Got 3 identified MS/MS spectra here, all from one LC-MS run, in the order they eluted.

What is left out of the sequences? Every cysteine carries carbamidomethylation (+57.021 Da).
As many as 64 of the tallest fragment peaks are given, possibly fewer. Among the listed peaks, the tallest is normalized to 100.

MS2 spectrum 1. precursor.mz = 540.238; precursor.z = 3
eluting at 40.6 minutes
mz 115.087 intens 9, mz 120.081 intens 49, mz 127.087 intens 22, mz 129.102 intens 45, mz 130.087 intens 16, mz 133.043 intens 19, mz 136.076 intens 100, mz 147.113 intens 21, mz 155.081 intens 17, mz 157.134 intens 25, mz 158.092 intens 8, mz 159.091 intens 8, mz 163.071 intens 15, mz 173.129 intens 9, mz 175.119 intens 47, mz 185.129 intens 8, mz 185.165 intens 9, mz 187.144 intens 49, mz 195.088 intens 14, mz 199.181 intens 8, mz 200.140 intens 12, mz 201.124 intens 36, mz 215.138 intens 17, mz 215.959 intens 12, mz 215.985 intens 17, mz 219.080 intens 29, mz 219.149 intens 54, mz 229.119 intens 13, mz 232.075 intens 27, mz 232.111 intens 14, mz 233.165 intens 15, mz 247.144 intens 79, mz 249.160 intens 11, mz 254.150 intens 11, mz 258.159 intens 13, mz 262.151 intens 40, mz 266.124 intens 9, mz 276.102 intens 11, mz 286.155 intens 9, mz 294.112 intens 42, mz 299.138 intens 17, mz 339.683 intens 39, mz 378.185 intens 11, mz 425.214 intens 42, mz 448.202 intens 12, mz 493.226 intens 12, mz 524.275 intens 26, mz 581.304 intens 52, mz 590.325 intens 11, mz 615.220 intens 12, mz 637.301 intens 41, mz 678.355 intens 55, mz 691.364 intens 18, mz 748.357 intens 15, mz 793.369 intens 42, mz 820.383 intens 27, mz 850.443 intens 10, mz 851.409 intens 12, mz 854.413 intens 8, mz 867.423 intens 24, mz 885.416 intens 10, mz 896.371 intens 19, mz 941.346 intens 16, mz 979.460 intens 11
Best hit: YYGHSMSDPGVSYR (good)
Formula: C71H99N19O23S
Calculated monoisotopic mass: 1617.6882 Da
Backbone bonds with an ion: 5 of 13
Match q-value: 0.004
Peak annotations: immonium Y = 136.076; y1-NH3 = 158.092; y1 = 175.119; int PGV = 254.150; a2 = 299.138; y6++ = 339.683; y3 = 425.214; y4 = 524.275; y5 = 581.304; y6 = 678.355; b8 = 941.346

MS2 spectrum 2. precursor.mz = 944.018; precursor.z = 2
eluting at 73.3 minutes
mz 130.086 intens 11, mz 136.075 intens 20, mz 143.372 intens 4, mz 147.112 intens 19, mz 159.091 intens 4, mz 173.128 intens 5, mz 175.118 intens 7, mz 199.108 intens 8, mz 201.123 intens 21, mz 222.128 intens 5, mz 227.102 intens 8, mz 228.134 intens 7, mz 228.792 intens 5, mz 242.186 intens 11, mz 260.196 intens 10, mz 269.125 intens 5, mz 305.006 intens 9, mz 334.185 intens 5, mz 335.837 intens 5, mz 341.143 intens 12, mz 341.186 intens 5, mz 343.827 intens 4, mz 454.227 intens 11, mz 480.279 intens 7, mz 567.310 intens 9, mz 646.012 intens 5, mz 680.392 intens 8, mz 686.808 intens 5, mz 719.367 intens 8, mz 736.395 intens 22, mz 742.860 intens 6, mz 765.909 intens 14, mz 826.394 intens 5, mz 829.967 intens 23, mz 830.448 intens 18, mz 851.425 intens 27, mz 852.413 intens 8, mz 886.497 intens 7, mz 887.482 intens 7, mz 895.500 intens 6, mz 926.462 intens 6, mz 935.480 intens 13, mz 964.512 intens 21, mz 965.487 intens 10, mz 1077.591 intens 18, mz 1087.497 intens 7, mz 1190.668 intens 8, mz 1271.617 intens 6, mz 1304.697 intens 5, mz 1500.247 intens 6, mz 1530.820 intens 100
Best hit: DLKPENLLIDQQGYLK (firm)
Formula: C85H139N21O27
Calculated monoisotopic mass: 1886.0149 Da
Backbone bonds with an ion: 11 of 15
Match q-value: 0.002
Peak annotations: y1-NH3 = 130.086; immonium Y = 136.075; y1 = 147.112; int PE-CO = 199.108; a2 = 201.123; int PE = 227.102; int NL = 228.134; y2-H2O = 242.186; y2 = 260.196; int PEN = 341.143; int PENL = 454.227; y4 = 480.279; b10-H2O++ = 567.310; int PENLLI = 680.392; y6-NH3 = 719.367; y6 = 736.395; y13++ = 765.909; y14++ = 829.967; y7 = 851.425; y15++ = 886.497; y8 = 964.512; y9 = 1077.591; y10 = 1190.668; y13 = 1530.820

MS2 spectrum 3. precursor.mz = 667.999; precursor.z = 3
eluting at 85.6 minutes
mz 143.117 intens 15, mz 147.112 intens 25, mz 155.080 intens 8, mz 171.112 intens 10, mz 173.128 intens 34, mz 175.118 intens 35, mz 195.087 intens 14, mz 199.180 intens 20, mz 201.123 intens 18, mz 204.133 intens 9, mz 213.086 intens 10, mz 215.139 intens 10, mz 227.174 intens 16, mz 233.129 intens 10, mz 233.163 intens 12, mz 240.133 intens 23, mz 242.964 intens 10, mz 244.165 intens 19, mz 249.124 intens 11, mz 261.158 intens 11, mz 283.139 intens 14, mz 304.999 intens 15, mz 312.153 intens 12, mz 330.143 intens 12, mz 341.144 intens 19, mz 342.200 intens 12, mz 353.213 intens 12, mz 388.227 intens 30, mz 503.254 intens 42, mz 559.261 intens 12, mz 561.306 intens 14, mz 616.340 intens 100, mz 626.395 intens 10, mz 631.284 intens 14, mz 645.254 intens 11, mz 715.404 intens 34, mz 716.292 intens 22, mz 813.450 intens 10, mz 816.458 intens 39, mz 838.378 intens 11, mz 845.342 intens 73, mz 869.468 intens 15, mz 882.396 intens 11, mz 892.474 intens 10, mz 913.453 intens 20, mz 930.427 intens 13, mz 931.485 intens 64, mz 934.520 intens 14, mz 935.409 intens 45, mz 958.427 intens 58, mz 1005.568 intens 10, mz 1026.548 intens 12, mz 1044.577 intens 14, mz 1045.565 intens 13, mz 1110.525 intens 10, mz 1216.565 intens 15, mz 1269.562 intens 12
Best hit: GHYTEGAELLDTVLDNVR (firm)
Formula: C86H136N24O31
Calculated monoisotopic mass: 2000.9803 Da
Backbone bonds with an ion: 12 of 17
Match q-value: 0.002
Peak annotations: int TV-CO = 173.128; y1 = 175.118; b2 = 195.087; int LL-CO = 199.180; int TV = 201.123; int LL = 227.174; int LLD = 342.200; y3 = 388.227; y4 = 503.254; y5 = 616.340; b6 = 645.254; y6 = 715.404; b7 = 716.292; y7 = 816.458; b8 = 845.342; a9 = 930.427; y8 = 931.485; b9 = 958.427; y9-H2O = 1026.548; y9 = 1044.577; b12-H2O = 1269.562

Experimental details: Protein digestion was performed with trypsin. How were the spectra acquired? On Q Exactive HF-X, using HCD.